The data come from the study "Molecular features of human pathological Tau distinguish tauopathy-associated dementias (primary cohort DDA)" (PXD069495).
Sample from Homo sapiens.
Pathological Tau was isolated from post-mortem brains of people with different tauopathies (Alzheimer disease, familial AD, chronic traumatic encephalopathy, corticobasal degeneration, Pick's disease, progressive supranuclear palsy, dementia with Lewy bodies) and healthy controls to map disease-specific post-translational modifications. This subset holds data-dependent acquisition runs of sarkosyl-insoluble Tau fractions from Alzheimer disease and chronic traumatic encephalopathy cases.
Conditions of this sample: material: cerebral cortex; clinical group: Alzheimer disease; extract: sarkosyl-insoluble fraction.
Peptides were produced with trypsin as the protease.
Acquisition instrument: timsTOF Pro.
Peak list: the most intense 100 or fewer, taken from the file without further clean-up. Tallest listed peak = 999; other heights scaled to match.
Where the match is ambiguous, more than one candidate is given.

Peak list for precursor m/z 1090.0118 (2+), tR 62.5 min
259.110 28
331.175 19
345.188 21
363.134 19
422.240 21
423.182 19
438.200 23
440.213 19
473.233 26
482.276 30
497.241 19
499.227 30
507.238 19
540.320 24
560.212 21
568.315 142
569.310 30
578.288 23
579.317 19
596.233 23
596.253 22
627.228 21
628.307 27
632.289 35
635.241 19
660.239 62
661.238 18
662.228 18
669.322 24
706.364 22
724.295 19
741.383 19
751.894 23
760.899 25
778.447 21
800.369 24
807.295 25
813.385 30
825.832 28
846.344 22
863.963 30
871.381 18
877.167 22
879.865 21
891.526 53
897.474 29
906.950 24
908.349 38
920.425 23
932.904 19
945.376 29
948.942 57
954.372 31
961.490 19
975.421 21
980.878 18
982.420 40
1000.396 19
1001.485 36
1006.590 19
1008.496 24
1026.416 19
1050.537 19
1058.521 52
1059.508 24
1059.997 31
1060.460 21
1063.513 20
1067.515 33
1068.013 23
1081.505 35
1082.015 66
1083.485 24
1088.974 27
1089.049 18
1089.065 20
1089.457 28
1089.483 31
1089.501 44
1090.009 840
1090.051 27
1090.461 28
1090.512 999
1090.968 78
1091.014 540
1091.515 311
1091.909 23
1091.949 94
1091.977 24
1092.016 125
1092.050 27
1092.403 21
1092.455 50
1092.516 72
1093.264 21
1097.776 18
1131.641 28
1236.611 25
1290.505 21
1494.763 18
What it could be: {"SPVGVQPILNEHTFC(triox)AGM(ox)SK": "less likely"}
Observed mass: 2178.009 Da
Fragment assignments:
1090.512	precursor^2 13C
1090.009	precursor^2
1091.014	precursor^2 13C2
1091.515	precursor^2 13C3
568.315	b6
1082.015	precursor-17^2 13C
660.239	y6
891.526	b9
908.349	y8
1081.505	precursor-17^2
807.295	y7
438.200	y4
596.233	y6-64
751.894	b14-17^2
422.240	b5-18
778.447	b8
661.238	y6 13C